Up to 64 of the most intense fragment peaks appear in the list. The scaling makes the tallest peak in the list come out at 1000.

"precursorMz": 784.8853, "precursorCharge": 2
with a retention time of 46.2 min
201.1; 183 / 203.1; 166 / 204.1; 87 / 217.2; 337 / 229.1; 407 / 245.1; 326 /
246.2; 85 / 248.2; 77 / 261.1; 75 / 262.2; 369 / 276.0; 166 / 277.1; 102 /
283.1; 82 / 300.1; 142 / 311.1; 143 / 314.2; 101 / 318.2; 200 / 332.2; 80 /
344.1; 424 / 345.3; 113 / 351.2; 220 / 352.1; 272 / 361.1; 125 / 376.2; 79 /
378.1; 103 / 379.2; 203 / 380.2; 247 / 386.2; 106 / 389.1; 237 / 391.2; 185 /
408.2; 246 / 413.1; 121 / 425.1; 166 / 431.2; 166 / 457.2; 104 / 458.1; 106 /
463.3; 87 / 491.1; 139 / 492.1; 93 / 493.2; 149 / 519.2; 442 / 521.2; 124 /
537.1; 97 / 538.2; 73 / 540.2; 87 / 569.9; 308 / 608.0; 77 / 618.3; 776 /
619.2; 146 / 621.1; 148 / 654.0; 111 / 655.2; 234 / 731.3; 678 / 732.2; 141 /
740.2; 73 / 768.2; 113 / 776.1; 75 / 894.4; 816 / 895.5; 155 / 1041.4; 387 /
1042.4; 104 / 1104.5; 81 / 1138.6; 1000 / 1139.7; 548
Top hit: LDDSPFYIVQESR
Est. probability: 99%
Chemical formula: C70H105N17O24; Intensity explained: 58%; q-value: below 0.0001; Protein match: Polyketide synthase PksN (pksN, O31782); Precursor neutral mass: 1567.756 Da; Residues the ladder does not order: L1-D2, S12-R13
Fragment ions:
y2+	262.2
y3+	391.2
y4+	519.2
y5+	618.3
y6+	731.3
y7+	894.4
y8+	1041.4
y8++	521.2
y9+	1138.6
y9++	569.9
b2+	229.1
b3+	344.1
b4+	431.2
y2-NH3+	245.1
b4-H2O+	413.1
a2+	201.1
precursor-H2O++	776.1
y5+ 13C	619.2
y6+ 13C	732.2
y7+ 13C	895.5
y8+ 13C	1042.4
y9+ 13C	1139.7

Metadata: Material from Bacillus subtilis subsp. subtilis NCIB 3610 = ATCC 6051 = DSM 10 was analysed. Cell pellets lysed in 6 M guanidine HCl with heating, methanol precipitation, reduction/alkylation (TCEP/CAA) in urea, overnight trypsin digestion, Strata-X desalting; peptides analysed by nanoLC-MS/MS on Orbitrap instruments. The sample: strain: NCIB 3610; material: pellicle biofilm cells; time: 32 h. The protease here was trypsin. The experiment used HCD for fragmentation. The fragment scans are low resolution (about ±0.5 m/z).